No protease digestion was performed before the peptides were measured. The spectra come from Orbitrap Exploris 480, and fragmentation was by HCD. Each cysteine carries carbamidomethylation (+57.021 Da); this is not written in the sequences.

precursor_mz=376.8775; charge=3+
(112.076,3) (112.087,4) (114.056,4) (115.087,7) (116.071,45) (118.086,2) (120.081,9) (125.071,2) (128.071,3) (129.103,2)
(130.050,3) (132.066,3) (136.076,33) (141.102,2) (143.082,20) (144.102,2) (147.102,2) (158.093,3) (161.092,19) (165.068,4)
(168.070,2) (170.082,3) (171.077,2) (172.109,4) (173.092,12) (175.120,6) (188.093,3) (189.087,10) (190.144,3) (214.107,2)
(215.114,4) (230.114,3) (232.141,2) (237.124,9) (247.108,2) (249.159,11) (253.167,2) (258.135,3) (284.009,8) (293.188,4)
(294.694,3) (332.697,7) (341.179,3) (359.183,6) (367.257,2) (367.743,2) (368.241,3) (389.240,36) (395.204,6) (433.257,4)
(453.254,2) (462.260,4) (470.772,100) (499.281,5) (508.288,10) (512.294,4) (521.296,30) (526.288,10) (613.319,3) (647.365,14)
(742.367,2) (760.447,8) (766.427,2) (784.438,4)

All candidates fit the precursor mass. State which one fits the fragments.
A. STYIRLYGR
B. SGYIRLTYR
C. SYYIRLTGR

Answer: A

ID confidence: confident
Explained peaks:
* 175.12 = y1
* 232.14 = y2
* 395.20 = y3
* 508.29 = y4
* 332.70 = y5^2
* 389.24 = y6^2
* 470.77 = y7^2
* 521.30 = y8^2
* 189.09 = b2
* 158.09 = y1-17
* 215.11 = y2-17
* 647.37 = y5-17
* 760.45 = y6-17
* 462.26 = y7-17^2
* 512.29 = y8-18^2
* 171.08 = b2-18
* 161.09 = a2
* 433.26 = internal YIR
* 112.09 = imm R-17
* 136.08 = imm Y